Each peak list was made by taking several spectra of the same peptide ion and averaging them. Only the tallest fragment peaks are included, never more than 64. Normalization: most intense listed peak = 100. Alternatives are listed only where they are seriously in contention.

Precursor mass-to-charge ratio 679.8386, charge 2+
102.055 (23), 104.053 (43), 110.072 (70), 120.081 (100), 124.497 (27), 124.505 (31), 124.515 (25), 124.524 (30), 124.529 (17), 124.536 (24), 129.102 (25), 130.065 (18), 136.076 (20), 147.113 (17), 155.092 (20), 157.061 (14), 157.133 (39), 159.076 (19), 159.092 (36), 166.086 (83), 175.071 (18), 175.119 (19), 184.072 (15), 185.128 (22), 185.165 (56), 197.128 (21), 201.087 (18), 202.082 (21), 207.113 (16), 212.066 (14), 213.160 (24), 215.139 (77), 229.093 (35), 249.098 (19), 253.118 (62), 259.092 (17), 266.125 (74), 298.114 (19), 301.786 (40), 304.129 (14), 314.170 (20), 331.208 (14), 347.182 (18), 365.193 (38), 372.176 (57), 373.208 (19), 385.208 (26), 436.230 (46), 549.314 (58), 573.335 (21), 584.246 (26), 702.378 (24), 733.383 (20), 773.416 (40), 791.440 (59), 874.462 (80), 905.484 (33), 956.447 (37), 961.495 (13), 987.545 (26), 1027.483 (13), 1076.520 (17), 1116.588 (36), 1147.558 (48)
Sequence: HQVALEINNSSF
Match confidence: 99%
PTMs: none
Elemental formula: C59H91N17O20
Calculated monoisotopic mass: 1357.6626 Da
Backbone bonds with an ion: 8 of 11
Residues whose order the peaks leave open: H1-Q2, E6-I7, N9-S10
Assigned peaks: y1 = 166.09, y2 = 253.12, b2 = 266.13, b3 = 365.19, b4 = 436.23, b5 = 549.31, b7 = 791.44, b8 = 905.48, y10-17 = 1076.52, b2-17 = 249.10, b3-18 = 347.18, int ALE = 314.17, E immonium = 102.06, H immonium = 110.07, F immonium = 120.08

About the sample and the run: The biological material was derived from Escherichia coli. Which fragmentation method? HCD.